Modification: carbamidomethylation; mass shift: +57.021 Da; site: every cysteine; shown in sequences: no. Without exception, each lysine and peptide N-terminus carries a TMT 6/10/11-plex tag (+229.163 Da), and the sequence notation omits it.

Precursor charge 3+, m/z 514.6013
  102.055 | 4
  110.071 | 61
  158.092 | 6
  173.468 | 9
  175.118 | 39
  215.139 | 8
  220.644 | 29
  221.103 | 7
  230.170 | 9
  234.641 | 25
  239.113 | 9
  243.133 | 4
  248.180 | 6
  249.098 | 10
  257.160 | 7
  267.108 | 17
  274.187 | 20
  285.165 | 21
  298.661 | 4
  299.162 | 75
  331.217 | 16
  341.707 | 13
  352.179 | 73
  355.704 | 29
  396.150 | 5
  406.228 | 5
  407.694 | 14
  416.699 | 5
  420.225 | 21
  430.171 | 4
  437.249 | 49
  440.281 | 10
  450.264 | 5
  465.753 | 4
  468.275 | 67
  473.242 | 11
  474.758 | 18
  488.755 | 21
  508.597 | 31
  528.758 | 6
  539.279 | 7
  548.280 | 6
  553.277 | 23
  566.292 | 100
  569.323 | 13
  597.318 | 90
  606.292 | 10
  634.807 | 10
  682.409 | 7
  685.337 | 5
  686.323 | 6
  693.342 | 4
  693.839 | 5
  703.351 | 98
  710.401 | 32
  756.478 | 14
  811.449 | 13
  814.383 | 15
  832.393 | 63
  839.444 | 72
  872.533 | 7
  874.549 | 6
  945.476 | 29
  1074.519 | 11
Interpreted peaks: 102.055 (imm. E) | 110.071 (imm. H) | 158.092 (y1-NH3) | 175.118 (y1) | 215.139 (int(EL-CO)) | 230.170 (intact tag) | 234.641 (b2^2+) | 239.113 (int(HE-CO)) | 243.133 (int(EL)) | 249.098 (int(HE-H2O)) | 257.160 (y2-NH3) | 267.108 (int(HE)) | 274.187 (y2) | 299.162 (b3^2+) | 331.217 (b1) | 352.179 (y5^2+) | 355.704 (b4^2+) | 396.150 (int(EHE)) | 407.694 (y6-H2O^2+) | 416.699 (y6^2+) | 420.225 (b5^2+) | 430.171 (int(HEY)) | 437.249 (y3) | 440.281 (a2) | 450.264 (b2-H2O) | 468.275 (b2) | 473.242 (y7^2+) | 488.755 (b6^2+) | 508.597 (precursor-H2O^3+) | 528.758 (y8-H2O^2+) | 548.280 (y4-H2O) | 553.277 (b7^2+) | 566.292 (y4) | 569.323 (a3) | 597.318 (b3) | 606.292 (y9^2+) | 634.807 (b8^2+) | 682.409 (a4) | 685.337 (y5-H2O) | 686.323 (y5-NH3) | 703.351 (y5) | 710.401 (b4) | 811.449 (a5) | 814.383 (y6-H2O) | 832.393 (y6) | 839.444 (b5) | 945.476 (y7) | 1074.519 (y8)
Sequences that fit:
1. THELEHEYVR: near certain
Modifications: only the fixed ones; Chemical formula: C65[13C]4H105N18[15N]O21; Theoretical neutral mass: 1540.7837 Da; Intensity explained: 89%; Bonds covered: 9 of 9; Protein's organism: Chaetomium thermophilum; Precursor neutral mass: 1540.782 Da

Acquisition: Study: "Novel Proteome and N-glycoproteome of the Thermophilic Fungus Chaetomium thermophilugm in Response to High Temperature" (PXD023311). The origin of the sample is Thermochaetoides thermophila. Sample details: strain: CGMCC 3.17990; material: mycelium; medium: CCM medium; time: 3 days growth; temperature: 30, 50 and 55 °C mixed in one TMT set; fraction: 3. Digestion: trypsin. Fragment spectra were generated by HCD and measured on Q Exactive Plus.